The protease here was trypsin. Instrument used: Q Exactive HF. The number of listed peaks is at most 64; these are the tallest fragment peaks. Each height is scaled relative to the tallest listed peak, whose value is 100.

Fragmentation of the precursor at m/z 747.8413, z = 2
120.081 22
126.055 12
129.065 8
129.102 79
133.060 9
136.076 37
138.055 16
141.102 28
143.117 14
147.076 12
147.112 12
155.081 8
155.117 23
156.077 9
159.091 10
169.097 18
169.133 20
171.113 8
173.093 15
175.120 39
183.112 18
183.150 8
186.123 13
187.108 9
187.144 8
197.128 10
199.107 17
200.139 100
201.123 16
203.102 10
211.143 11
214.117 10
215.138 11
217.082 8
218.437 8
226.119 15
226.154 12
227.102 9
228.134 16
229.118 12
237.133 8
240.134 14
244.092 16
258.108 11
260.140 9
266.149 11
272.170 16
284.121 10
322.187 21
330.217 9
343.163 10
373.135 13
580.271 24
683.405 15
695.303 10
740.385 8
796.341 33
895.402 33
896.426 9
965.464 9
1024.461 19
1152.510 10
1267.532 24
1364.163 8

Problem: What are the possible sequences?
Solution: NIDQEVTDEEFR (0.99)

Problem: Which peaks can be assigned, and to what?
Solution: Imm-F 120.08; y1+ 175.12; a2+ 200.14; b2+ 228.13; y2+ 322.19; b3+ 343.16; internal-DQE 373.14; y4+ 580.27; y5+ 695.30; y6+ 796.34; y7+ 895.40; y8+ 1024.46; y9+ 1152.51; y10+ 1267.53

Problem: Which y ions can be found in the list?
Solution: y1, y2, y4, y5, y6, y7, y8, y9 and y10.

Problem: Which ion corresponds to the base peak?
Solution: m/z 200.139: a2+, the first 2 residues (NI), charge 1+, minus CO.